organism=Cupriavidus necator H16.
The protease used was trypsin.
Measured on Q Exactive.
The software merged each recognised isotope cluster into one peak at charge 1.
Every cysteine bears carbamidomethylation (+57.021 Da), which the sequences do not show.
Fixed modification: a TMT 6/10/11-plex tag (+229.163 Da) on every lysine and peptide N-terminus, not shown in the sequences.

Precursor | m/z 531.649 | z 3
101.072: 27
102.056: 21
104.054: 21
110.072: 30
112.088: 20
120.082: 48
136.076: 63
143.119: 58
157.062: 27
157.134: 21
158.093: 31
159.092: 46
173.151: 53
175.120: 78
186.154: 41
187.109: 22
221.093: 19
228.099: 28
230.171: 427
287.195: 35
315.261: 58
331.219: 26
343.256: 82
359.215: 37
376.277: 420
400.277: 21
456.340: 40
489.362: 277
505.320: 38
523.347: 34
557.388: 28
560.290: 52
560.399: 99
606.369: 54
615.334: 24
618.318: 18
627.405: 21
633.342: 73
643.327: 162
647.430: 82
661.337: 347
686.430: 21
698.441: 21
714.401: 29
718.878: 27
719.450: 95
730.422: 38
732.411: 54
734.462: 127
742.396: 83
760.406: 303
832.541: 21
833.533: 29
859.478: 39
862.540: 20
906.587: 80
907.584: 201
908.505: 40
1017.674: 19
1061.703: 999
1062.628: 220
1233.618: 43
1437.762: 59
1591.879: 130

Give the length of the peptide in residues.
12 residues long.

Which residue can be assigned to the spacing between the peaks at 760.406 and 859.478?
The spacing of 99.072 matches valine (V), whose residue mass is 99.068.

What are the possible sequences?
ESGGTVVSSALK
Confidence: confident

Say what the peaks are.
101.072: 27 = unknown
102.056: 21 = imm(E)
104.054: 21 = unknown
110.072: 30 = unknown
112.088: 20 = unknown
120.082: 48 = unknown
136.076: 63 = unknown
143.119: 58 = unknown
157.062: 27 = unknown
157.134: 21 = unknown
158.093: 31 = unknown
159.092: 46 = unknown
173.151: 53 = unknown
175.120: 78 = unknown
186.154: 41 = unknown
187.109: 22 = unknown
221.093: 19 = unknown
228.099: 28 = unknown
230.171: 427 = cleaved tag
287.195: 35 = unknown
315.261: 58 = unknown
331.219: 26 = a_1+
343.256: 82 = unknown
359.215: 37 = b_1+
376.277: 420 = y_1+
400.277: 21 = unknown
456.340: 40 = unknown
489.362: 277 = y_2+
505.320: 38 = unknown
523.347: 34 = unknown
557.388: 28 = unknown
560.290: 52 = b_4+
560.399: 99 = y_3+
606.369: 54 = unknown
615.334: 24 = unknown
618.318: 18 = unknown
627.405: 21 = unknown
633.342: 73 = a_5+
643.327: 162 = b_5-H2O+
647.430: 82 = y_4+
661.337: 347 = b_5+
686.430: 21 = unknown
698.441: 21 = unknown
714.401: 29 = unknown
718.878: 27 = unknown
719.450: 95 = unknown
730.422: 38 = unknown
732.411: 54 = a_6+
734.462: 127 = y_5+
742.396: 83 = b_6-H2O+
760.406: 303 = b_6+
832.541: 21 = unknown
833.533: 29 = y_6+
859.478: 39 = b_7+
862.540: 20 = unknown
906.587: 80 = unknown
907.584: 201 = unknown
908.505: 40 = unknown
1017.674: 19 = unknown
1061.703: 999 = unknown
1062.628: 220 = unknown
1233.618: 43 = unknown
1437.762: 59 = unknown
1591.879: 130 = unknown

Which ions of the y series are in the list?
y1, y2, y3, y4, y5 and y6.

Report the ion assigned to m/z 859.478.
The peak at m/z 859.478 is assigned to b_7+, which represents the first 7 residues (ESGGTVV), charge 1+.

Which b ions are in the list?
b1, b4, b5, b6 and b7.

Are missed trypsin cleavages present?
Zero missed sites.